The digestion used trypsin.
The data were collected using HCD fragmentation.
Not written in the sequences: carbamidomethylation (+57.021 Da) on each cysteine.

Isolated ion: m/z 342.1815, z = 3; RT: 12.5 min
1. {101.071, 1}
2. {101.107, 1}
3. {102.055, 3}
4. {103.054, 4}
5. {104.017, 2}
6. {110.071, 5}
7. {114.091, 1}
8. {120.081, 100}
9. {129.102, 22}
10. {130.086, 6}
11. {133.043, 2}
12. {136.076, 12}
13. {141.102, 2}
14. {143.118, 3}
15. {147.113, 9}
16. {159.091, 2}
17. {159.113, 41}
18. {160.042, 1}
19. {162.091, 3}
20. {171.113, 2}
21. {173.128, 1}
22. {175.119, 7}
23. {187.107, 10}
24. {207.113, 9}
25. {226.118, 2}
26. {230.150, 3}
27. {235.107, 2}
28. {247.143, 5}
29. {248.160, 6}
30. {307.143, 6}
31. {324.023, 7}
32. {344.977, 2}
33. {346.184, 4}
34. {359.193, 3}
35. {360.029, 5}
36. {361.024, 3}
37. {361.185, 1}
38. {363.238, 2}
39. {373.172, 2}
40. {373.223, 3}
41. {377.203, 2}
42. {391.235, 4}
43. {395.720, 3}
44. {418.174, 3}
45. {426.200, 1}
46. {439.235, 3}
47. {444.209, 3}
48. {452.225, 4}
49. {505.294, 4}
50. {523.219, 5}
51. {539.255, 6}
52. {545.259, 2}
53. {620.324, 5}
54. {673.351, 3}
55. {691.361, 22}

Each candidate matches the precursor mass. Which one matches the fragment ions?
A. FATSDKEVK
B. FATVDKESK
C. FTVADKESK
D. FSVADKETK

FSVADKETK, option D. Per candidate, the matched b and y ions number 2 for A, 2 for B, 2 for C and 10 for D.

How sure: 0.99
Ion assignments:
120.081	Imm-F
159.113	internal SV-CO
129.102	y1-H2O
691.361	y6
187.107	internal SV
207.113	a2
147.113	y1
130.086	y1-NH3
248.160	y2
620.324	y5
346.184	y6 2+
505.294	y4
102.055	Imm-E
359.193	y3-H2O
143.118	internal VA-CO
673.351	y6-H2O
444.209	internal ADKE
395.720	y7 2+
439.235	y8 2+
230.150	y2-H2O
377.203	y3
235.107	b2
171.113	internal VA
373.172	internal DKE
101.107	Imm-K